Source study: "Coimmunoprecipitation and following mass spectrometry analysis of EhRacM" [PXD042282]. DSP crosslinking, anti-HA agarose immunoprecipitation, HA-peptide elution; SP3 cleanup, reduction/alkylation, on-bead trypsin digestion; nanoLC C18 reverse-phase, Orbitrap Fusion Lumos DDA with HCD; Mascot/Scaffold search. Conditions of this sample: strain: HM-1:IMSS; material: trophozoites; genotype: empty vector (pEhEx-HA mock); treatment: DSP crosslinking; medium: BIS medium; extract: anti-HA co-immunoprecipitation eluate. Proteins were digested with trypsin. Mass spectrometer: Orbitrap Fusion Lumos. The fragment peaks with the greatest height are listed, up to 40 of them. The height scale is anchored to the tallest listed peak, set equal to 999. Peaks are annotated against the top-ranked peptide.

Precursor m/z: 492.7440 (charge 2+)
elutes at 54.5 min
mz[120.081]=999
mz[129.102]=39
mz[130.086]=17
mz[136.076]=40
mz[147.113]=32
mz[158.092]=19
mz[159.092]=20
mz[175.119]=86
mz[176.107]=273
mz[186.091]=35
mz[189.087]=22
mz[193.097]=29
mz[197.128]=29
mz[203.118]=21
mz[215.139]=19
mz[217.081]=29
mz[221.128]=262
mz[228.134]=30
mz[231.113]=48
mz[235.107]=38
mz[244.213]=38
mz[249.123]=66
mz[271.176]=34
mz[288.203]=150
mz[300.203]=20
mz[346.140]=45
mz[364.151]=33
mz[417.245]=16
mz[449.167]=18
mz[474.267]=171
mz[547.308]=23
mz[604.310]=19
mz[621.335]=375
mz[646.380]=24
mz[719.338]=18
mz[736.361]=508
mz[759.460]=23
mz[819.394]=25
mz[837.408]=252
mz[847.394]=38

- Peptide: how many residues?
  Length: 8 residues.

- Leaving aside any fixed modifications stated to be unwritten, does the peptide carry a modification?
  None.

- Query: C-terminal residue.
  Arginine, R.

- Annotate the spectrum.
  m/z 175.119: y1
m/z 288.203: y2
m/z 417.245: y3
m/z 474.267: y4
m/z 621.335: y5
m/z 736.361: y6
m/z 837.408: y7
m/z 249.123: b2
m/z 364.151: b3
m/z 158.092: y1-17
m/z 271.176: y2-17
m/z 604.310: y5-17
m/z 719.338: y6-17
m/z 819.394: y7-18
m/z 231.113: b2-18
m/z 346.140: b3-18
m/z 221.128: a2
m/z 189.087: int(TD-28)
m/z 217.081: int(TD)
m/z 449.167: int(DFGE)
m/z 120.081: F immonium

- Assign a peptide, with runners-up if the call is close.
  FTDFGEIR
Estimated confidence: very high